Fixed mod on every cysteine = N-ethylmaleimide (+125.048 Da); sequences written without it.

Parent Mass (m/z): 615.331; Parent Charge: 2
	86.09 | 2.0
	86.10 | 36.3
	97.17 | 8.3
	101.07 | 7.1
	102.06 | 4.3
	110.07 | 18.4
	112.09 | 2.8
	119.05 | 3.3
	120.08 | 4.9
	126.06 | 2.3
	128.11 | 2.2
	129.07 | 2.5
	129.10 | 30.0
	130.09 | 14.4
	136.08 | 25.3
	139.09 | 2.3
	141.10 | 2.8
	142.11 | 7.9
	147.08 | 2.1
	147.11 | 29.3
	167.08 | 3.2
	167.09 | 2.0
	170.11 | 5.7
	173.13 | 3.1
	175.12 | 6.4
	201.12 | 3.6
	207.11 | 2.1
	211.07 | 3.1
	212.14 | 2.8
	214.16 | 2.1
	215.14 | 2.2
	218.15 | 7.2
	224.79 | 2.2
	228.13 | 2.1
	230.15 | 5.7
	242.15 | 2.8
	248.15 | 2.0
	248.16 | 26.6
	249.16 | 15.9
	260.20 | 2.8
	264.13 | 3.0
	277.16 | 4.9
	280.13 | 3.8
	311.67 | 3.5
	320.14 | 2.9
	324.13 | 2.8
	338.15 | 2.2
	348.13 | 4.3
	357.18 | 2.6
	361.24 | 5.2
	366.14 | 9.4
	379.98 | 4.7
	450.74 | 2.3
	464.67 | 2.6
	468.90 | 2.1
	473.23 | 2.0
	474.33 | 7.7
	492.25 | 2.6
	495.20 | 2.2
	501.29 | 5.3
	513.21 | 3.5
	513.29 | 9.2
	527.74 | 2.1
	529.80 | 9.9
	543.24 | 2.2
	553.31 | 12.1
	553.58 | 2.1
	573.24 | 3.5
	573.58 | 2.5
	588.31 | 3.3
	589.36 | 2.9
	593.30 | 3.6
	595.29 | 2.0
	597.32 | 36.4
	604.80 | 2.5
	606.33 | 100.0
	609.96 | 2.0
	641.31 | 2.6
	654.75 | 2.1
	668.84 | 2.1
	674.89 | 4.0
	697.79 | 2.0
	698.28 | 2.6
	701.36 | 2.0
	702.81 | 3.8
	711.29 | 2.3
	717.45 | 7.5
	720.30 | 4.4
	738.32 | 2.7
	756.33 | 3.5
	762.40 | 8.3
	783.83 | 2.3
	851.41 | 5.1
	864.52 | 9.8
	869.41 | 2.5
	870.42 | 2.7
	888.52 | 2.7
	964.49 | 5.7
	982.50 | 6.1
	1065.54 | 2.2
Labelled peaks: 147.11 y1 +K, 248.16 y2 +T, 361.24 y3 +I, 474.33 y4 +I, 589.36 y5 +D, 717.45 y6 +K, 864.52 y7 +F, 501.29 y8++ +H, 529.80 y9++ +G, 366.14 b3 +(+42.01)-EGH, 513.21 b4 +F, 641.31 b5 +K, 756.33 b6 +D, 869.41 b7 +I, 982.50 b8 +I, 129.10 y1-H2O, 130.09 y1-NH3, 230.15 y2-H2O, 211.07 b2-H2O, 348.13 b3-H2O, 495.20 b4-H2O, 738.32 b6-H2O, 851.41 b7-H2O, 964.49 b8-H2O, 1065.54 b9-H2O, 338.15 a3, 606.33 precursor-H2O++, 215.14 IT internal, 86.10 Imm-L/I, 102.06 Imm-E, 110.07 Imm-H, 120.08 Imm-F, 870.42 b7 isotope
First choice: (+42.01)-EGHFKDIITK
P(correct): 80%

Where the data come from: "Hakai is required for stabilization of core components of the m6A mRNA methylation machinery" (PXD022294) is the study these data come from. The sample analysed here came from Drosophila melanogaster. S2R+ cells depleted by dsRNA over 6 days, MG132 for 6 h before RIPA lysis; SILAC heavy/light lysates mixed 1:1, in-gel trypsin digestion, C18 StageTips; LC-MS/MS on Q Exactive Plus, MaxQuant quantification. Conditions of this sample: strain: S2R+; material: cells; genotype: control knockdown (lacZ dsRNA). The enzyme used for digestion was trypsin. Instrument used: Q Exactive Plus. Fragmentation used: HCD.